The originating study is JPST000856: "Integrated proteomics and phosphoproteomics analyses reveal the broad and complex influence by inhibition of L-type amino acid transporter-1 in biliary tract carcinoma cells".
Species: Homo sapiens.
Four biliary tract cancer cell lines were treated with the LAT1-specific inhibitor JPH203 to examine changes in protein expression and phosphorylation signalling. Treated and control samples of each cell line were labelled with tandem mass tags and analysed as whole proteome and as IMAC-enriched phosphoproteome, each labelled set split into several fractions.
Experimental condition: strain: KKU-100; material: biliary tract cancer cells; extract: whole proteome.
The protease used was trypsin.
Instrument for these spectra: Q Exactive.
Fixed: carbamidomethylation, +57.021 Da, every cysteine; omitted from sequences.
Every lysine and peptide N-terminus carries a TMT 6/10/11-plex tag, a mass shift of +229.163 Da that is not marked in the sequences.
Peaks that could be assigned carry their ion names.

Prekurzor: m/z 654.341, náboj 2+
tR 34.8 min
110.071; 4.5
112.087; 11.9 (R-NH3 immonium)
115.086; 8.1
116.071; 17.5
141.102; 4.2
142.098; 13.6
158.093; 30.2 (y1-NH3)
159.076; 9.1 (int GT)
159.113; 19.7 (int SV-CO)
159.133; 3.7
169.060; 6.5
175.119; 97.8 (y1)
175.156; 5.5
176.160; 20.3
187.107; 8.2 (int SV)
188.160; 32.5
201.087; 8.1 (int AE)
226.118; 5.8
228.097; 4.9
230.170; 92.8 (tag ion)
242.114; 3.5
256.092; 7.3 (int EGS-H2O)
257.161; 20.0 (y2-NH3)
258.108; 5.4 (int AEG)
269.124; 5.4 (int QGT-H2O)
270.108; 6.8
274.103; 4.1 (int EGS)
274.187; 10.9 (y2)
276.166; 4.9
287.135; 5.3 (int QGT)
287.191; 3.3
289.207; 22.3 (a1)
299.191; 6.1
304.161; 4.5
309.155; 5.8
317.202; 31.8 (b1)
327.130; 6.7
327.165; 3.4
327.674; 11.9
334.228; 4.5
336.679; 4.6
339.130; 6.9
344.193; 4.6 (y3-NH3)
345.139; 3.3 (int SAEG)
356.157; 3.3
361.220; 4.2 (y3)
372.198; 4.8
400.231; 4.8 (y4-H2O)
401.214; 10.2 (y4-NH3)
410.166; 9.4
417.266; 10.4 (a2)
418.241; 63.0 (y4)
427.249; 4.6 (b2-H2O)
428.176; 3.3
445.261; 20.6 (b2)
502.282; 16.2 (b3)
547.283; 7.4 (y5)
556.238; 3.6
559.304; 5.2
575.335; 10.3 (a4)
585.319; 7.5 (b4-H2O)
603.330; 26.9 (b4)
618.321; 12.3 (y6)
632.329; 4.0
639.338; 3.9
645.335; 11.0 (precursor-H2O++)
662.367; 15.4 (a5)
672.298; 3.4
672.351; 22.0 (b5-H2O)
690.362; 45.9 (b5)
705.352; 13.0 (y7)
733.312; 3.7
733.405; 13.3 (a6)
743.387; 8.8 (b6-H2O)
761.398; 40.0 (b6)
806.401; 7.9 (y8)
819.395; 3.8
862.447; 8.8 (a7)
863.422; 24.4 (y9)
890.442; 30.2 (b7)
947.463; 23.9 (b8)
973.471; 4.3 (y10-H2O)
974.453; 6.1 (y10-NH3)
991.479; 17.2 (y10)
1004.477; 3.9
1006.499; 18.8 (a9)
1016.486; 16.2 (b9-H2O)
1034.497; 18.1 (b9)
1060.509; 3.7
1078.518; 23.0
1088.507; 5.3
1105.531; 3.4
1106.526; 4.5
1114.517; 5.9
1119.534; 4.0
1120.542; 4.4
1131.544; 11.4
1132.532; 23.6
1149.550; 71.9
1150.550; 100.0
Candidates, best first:
1) SQGTSAEGSVR [secure]
Formula: C49[13C]4H91N16[15N]O21
Calculated mass: 1306.6680 Da
Matched intensity: 65%
Protein: Golgin subfamily A member 3 (GOLGA3, Q08378)
Species: Homo sapiens
Observed mass: 1306.667 Da
Residues whose order the peaks leave open: none